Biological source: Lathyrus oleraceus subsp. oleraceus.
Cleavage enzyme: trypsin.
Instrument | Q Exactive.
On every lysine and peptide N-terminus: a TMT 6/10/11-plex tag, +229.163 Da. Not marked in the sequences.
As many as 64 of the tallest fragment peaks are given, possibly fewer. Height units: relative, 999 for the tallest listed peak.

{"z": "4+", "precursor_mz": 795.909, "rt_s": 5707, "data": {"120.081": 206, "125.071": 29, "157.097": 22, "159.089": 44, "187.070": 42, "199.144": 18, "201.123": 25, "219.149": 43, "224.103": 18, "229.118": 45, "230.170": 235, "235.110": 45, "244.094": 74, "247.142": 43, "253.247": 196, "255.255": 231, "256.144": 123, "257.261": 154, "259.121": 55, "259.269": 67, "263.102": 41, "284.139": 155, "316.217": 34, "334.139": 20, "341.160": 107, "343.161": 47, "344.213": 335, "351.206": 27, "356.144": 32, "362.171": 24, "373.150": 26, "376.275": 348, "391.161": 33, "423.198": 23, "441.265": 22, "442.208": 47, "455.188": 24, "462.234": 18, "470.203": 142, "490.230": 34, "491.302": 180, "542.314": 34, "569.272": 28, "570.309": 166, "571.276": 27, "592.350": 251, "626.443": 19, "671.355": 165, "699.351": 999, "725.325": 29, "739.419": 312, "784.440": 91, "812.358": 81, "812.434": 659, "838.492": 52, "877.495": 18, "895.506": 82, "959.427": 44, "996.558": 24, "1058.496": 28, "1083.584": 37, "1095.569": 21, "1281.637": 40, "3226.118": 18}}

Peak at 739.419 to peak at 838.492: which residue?
Taking the difference yields 99.073, in agreement with valine (V), residue mass 99.068.

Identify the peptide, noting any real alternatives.
NPEEIPWGEVGADFVVESTGVFTDK (99%)

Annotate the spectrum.
b4 699.351, b5 812.434, y1 376.275, b1 344.213, y4 739.419, y3 592.350, intact tag 230.170, F immonium 120.081, y2 491.302, b3 570.309, a4 671.355, int PW 284.139, int PWGE 470.203, int PW-CO 256.144, int PWG 341.160, a5 784.440, y6 895.506, int GAD 244.094, y5 838.492, int GEVG 343.161, int EV 229.118, int DF-CO 235.110, int FV-CO 219.149, int FV 247.142, int GE 187.070, int DF 263.102, b9 1281.637, y8 1083.584, a3 542.314, a1 316.217, int GADF 391.161, int PEE 356.144, int PWGEV 569.272, int WGE 373.150, int EV-CO 201.123, y7 996.558, int DFV 362.171, b2 441.265, int VG 157.097, b7 1095.569, int ADF 334.139, int VV 199.144, y6-H2O 877.495

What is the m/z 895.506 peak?
m/z 895.506, ion y6, the last 6 residues (GVFTDK), charge 1+.

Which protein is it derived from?
Glyceraldehyde-3-phosphate dehydrogenase (KIW84_052836, A0A9D4WR48, Pisum sativum), residues 86 to 110; the same sequence is also encoded elsewhere (other genes: 2).

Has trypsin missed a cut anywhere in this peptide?
None were missed.

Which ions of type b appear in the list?
b1, b2, b3, b4, b5, b7 and b9.